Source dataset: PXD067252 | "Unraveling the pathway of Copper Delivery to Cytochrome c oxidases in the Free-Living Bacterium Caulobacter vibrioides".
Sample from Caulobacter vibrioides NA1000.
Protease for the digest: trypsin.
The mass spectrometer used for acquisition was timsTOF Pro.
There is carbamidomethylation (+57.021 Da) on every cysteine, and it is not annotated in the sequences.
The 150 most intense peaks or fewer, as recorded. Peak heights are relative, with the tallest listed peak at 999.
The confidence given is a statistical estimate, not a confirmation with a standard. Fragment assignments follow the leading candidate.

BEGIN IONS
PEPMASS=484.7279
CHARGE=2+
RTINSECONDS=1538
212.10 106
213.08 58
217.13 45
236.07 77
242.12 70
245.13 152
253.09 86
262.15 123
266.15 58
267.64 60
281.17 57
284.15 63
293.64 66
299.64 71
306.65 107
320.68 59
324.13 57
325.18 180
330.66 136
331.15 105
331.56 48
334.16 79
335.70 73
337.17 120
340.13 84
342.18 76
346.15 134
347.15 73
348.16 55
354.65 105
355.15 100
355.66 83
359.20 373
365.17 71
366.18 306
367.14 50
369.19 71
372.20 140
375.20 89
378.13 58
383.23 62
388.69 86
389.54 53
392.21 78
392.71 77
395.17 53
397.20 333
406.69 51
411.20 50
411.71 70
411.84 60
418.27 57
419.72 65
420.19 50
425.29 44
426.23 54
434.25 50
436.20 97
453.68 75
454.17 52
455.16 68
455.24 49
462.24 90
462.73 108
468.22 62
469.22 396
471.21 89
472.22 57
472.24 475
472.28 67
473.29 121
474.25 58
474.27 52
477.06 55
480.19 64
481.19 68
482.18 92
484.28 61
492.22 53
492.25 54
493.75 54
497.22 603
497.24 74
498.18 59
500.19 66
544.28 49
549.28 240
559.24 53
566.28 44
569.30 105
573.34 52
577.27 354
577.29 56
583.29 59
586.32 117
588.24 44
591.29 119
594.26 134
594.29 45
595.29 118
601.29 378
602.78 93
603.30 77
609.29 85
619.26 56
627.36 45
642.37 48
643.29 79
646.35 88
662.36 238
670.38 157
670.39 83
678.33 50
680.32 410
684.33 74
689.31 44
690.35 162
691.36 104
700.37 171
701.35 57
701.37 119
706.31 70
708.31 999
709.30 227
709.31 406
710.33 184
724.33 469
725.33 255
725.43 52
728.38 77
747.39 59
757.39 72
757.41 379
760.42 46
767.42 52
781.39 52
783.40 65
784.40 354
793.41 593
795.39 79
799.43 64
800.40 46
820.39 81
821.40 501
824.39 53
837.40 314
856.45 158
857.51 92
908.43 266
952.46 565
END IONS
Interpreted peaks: 472.24 y4, 609.29 y5 +H, 724.33 y6 +D, 837.40 y7 +L, 245.13 b2 +ML, 497.22 b4 +DH, 594.26 b5 +P, 708.31 b6 +N, 354.65 b6^2, 821.40 b7 +I, 411.20 b7^2, 591.29 y5-H2O, 706.31 y6-H2O, 820.39 y7-NH3, 346.15 b6-NH3^2, 217.13 a2, 469.22 a4, 566.28 a5, 680.32 a6, 325.18 PNI internal, 366.18 LDH internal, 709.31 b6 13C, 725.33 y6 13C
Candidate: MLDHPNIE [confident]
PTMs: none | Chemical formula: C41H65N11O14S | Calculated mass: 967.4433 Da | Precursor mass error: -2.1 ppm | Explained intensity: 33% | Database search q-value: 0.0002 | Source protein: UDP-galactopyranose mutase (CCNA_00465, A0A0H3C4Q9) | Specificity: one end was not made by the enzyme | Order not fixed by the main ion series: none